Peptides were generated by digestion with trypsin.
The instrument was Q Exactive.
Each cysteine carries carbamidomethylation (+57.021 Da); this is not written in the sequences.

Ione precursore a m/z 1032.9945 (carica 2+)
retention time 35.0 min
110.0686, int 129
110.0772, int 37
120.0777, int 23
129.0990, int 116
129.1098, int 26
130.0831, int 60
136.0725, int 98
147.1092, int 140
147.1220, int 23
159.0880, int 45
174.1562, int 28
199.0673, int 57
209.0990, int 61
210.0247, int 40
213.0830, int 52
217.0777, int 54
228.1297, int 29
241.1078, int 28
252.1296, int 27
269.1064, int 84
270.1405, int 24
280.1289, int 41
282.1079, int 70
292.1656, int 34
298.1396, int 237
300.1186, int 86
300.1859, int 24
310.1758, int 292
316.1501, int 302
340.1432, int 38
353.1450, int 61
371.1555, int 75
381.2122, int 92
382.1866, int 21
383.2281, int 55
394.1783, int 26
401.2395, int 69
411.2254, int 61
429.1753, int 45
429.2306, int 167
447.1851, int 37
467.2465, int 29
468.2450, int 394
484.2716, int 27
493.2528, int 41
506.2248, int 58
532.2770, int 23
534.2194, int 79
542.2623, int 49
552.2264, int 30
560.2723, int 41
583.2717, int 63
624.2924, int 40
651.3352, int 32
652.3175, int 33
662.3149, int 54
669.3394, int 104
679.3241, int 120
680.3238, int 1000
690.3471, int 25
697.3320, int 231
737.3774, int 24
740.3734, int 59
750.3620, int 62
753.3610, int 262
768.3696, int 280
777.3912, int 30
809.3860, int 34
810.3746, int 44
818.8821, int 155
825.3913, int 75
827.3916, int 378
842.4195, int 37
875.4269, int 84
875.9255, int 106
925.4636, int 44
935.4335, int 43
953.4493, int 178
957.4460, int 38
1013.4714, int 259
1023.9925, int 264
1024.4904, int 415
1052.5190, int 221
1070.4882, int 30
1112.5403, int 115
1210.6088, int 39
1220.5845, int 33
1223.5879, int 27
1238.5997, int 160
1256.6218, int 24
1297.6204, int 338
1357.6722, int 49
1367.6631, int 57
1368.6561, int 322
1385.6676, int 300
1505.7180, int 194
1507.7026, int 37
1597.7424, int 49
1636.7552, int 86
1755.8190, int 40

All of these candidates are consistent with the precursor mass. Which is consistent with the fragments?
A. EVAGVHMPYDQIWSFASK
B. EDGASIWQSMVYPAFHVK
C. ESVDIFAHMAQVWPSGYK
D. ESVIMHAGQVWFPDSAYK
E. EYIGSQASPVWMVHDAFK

Answer: D

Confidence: 0.99
Peaks accounted for: [(269.1064, "internal MH"), (282.1079, "internal PDS-H2O"), (292.1656, "y2-H2O"), (298.1396, "b3-H2O"), (300.1186, "internal PDS"), (310.1758, "y2"), (316.1501, "b3"), (340.1432, "internal MHA"), (371.1555, "internal PDSA"), (381.2122, "y3"), (401.2395, "a4"), (411.2254, "b4-H2O"), (429.2306, "b4"), (447.1851, "internal FPDS"), (468.2450, "y4"), (532.2770, "a5"), (534.2194, "internal PDSAY"), (542.2623, "b5-H2O"), (560.2723, "b5"), (583.2717, "y5"), (662.3149, "y6-H2O"), (669.3394, "a6"), (679.3241, "b6-H2O"), (680.3238, "y6"), (697.3320, "b6"), (740.3734, "a7"), (750.3620, "b7-H2O"), (753.3610, "y13++"), (768.3696, "b7"), (809.3860, "y7-H2O"), (818.8821, "y14++"), (825.3913, "b8"), (827.3916, "y7"), (875.4269, "y15++"), (875.9255, "y15++ iso1"), (935.4335, "b9-H2O"), (953.4493, "b9"), (1013.4714, "y8"), (1023.9925, "precursor-H2O++"), (1024.4904, "precursor-NH3++"), (1052.5190, "b10"), (1112.5403, "y9"), (1210.6088, "a11"), (1220.5845, "b11-H2O"), (1238.5997, "b11"), (1297.6204, "y11"), (1357.6722, "a12"), (1367.6631, "b12-H2O"), (1368.6561, "y12"), (1385.6676, "b12"), (1505.7180, "y13"), (1597.7424, "b14"), (1636.7552, "y14"), (1755.8190, "b16")]